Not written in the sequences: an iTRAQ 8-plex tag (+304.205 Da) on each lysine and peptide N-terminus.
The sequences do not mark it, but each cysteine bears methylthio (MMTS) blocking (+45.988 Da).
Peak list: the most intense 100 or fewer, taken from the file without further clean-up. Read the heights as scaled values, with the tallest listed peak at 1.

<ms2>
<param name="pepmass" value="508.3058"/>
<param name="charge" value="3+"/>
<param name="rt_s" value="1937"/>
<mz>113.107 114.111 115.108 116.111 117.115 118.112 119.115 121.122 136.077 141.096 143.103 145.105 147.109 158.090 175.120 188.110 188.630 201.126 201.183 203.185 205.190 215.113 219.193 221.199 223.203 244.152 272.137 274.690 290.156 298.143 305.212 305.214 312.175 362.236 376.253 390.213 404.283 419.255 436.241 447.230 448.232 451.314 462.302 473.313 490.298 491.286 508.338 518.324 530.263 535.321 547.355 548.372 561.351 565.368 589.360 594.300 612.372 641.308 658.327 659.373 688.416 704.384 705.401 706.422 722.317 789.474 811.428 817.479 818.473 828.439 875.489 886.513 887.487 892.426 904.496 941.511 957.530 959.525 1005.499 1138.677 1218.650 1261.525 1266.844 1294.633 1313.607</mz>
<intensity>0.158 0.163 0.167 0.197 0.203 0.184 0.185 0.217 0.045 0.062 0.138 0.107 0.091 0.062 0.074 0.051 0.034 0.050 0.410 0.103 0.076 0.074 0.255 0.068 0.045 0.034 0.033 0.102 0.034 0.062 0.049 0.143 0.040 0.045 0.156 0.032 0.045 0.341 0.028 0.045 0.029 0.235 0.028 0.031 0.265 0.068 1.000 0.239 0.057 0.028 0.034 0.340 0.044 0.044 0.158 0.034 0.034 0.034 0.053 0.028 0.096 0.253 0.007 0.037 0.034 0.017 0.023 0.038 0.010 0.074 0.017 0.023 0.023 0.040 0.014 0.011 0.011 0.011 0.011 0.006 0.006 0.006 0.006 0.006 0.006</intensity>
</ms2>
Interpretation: ANVDISAPK
How sure: 0.99
Alternative assignments: none
Mods: only the fixed ones
Molecular formula: C53[13C]14H115N17[15N]2O20
Calculated mass: 1521.8976 Da
Precursor mass error: -1.3 ppm
Share of listed intensity explained: 41%
Backbone bonds with an ion: 8 of 8
Protein match: Neuroblast differentiation-associated protein AHNAK (AHNAK, Q09666)
Measured neutral mass: 1521.896 Da
Fragment ions: 451.31 [y1] | 548.37 [y2] | 274.69 [y2++] | 376.25 [b1] | 490.30 [b2] | 589.36 [b3] | 704.38 [b4] | 817.48 [b5] | 904.50 [b6] | 886.51 [b6-H2O] | 887.49 [b6-NH3] | 957.53 [b7-H2O] | 462.30 [a2] | 789.47 [a5] | 305.21 [tag ion] | 113.11 [tag reporter] | 114.11 [tag reporter] | 115.11 [tag reporter] | 116.11 [tag reporter] | 117.12 [tag reporter] | 118.11 [tag reporter] | 119.12 [tag reporter] | 121.12 [tag reporter]

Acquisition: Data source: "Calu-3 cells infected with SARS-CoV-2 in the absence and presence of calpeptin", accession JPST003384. Derived from Homo sapiens. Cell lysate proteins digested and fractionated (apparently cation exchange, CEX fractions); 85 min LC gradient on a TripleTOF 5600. Sample details: strain: Calu-3; material: cells. Proteins were digested with trypsin. The mass spectrometer used for acquisition was TripleTOF 5600.